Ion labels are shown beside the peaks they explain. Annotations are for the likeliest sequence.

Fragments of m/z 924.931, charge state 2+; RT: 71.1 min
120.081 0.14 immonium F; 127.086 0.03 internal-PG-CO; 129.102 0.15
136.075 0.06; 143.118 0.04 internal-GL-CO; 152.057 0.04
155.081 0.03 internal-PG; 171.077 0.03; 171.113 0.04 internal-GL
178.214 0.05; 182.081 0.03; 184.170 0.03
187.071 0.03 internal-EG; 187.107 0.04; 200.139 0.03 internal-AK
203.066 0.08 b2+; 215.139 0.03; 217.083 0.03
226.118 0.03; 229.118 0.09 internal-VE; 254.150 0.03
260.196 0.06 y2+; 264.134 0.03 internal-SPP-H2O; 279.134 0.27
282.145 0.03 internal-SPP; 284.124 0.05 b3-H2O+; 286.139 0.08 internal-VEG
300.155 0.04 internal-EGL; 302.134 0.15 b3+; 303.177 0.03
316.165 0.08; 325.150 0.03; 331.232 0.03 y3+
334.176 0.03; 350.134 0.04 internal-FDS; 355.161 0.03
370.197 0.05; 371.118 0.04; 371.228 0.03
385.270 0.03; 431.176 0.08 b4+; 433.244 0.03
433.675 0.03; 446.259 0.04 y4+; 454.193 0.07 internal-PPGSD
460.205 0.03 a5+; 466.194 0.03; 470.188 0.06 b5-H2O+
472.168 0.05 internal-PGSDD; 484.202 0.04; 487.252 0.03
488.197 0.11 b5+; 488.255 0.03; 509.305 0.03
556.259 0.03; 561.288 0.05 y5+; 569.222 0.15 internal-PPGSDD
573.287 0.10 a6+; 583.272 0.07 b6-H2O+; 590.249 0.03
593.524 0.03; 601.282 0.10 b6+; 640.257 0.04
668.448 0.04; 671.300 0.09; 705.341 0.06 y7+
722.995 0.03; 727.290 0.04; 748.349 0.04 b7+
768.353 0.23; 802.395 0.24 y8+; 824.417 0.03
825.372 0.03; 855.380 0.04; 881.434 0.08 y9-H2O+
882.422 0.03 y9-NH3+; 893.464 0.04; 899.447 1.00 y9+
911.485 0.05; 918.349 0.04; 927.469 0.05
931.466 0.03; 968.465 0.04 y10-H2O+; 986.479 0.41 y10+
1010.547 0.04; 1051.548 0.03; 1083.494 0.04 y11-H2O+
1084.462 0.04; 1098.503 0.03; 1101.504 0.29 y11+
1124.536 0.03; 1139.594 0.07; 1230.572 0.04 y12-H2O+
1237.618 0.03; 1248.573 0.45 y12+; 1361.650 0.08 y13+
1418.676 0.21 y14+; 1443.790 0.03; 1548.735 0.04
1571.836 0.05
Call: SDVEGLFDSPPGSDDAKL
How sure: almost certain
Also possible: none in contention
PTMs: none; Matched intensity: 65%; Bond coverage: 14 of 17; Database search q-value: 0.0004; Protein: Delta-1-pyrroline-5-carboxylate synthase (ALDH18A1, P54886); Residues: 266-283; Protein's organism: Homo sapiens; Precursor neutral mass: 1847.847 Da; Stretches of unproven order: S1-D2, G12-S13, K17-L18

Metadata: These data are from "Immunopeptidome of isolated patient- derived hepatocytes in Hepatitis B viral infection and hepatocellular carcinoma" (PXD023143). Taxon: Homo sapiens. The sample: extract: HLA-I bound peptides (immunoprecipitation). Enzyme: none (no digestion step). Tandem mass spectra were obtained on Orbitrap Fusion Lumos by means of HCD fragmentation.